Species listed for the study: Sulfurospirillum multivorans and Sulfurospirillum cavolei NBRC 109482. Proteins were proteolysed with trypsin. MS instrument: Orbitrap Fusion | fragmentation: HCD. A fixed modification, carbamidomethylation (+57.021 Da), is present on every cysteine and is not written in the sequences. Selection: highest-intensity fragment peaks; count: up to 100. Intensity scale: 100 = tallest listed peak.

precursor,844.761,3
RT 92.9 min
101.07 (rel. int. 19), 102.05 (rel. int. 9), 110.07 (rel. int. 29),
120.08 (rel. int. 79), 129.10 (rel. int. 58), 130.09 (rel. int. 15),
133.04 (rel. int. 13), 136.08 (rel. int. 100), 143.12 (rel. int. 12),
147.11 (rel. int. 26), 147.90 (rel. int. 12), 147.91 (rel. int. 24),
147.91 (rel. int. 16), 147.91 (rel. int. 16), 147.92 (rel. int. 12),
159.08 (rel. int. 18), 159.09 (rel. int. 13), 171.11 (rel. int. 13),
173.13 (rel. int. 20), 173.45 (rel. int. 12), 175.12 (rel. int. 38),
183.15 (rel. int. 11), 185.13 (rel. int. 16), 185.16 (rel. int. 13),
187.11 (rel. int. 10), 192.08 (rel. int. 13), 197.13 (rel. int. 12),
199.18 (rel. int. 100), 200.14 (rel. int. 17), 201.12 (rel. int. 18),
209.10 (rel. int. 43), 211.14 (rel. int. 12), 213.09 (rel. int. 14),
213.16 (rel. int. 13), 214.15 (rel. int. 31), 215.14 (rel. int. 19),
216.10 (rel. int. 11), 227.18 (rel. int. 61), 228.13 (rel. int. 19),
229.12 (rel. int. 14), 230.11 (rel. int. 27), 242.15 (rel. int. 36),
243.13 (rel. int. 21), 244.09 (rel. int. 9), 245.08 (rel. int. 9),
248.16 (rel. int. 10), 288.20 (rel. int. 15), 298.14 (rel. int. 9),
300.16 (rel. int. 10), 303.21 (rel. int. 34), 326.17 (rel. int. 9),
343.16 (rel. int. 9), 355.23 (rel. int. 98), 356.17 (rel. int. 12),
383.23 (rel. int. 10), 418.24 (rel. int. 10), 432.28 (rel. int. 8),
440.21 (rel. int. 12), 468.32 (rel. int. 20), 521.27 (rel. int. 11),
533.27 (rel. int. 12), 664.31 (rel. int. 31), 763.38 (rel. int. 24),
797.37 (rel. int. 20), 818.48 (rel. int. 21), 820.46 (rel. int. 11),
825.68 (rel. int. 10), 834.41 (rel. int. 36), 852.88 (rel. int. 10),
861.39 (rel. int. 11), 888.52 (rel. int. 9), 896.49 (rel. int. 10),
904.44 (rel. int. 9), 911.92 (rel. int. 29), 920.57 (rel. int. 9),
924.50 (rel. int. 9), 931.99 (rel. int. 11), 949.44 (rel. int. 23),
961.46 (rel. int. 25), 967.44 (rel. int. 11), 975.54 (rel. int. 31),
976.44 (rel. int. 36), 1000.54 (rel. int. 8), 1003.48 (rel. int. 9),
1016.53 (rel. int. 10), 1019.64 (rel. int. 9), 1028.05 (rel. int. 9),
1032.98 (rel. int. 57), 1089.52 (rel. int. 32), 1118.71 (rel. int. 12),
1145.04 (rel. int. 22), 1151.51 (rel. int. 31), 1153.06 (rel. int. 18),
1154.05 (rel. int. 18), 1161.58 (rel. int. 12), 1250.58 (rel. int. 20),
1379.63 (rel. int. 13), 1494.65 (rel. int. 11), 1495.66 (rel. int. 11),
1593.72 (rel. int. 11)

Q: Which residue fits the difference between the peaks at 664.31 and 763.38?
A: Delta = 99.07; match: valine (V) (residue mass 99.07).

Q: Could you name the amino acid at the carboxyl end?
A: R, arginine.

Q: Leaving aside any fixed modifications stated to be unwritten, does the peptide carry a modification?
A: Yes, namely oxidation on W13.

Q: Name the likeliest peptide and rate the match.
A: ILQIIETQVDEVW(ox)DAVMDDKR - 0.99

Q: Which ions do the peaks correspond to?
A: 101.07 -> Q immonium, 102.05 -> E immonium, 159.09 -> W immonium, 175.12 -> y1, 199.18 -> a2, 227.18 -> b2, 303.21 -> y2, 343.16 -> internal-QVD, 355.23 -> b3, 418.24 -> y3, 468.32 -> b4, 533.27 -> y4, 664.31 -> y5, 763.38 -> y6, 797.37 -> y13++, 834.41 -> y7, 852.88 -> y14-NH3++, 861.39 -> y14++, 911.92 -> y15++, 949.44 -> y8, 967.44 -> y16-H2O++, 976.44 -> y16++, 1032.98 -> y17++, 1089.52 -> y18++, 1145.04 -> y19-NH3++, 1151.51 -> y9, 1250.58 -> y10, 1379.63 -> y11, 1494.65 -> y12, 1495.66 -> y12 iso1, 1593.72 -> y13

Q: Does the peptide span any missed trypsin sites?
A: n = 1; after K20.

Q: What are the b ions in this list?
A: b2, b3 and b4.